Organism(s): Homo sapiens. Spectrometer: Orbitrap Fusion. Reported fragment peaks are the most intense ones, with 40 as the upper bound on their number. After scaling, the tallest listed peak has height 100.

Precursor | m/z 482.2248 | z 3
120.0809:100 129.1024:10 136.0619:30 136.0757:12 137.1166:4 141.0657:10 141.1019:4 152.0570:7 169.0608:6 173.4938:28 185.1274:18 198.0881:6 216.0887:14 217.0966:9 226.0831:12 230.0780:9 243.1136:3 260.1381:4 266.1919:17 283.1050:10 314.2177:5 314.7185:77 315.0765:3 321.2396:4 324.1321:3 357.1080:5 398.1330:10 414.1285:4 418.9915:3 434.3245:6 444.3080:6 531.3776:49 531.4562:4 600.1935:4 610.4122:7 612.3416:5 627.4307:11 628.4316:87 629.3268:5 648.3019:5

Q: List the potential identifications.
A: FS[Phospho]AGGDSDPPLK[Label:13C(6)15N(2)]R[Label:13C(6)15N(4)] (confidence 90%); alternatively FSAGGDS[Phospho]DPPLK[Label:13C(6)15N(2)]R[Label:13C(6)15N(4)] (confidence 5%)

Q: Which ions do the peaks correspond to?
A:
120.0809 imm F
185.1274 y1
217.0966 b2-H3PO4
230.0780 internal GGD
266.1919 y4 2+
314.7185 y5 2+
315.0765 b2
321.2396 y2
434.3245 y3
444.3080 internal PPLK[Label:13C(6)15N(2)]
531.3776 y4
628.4316 y5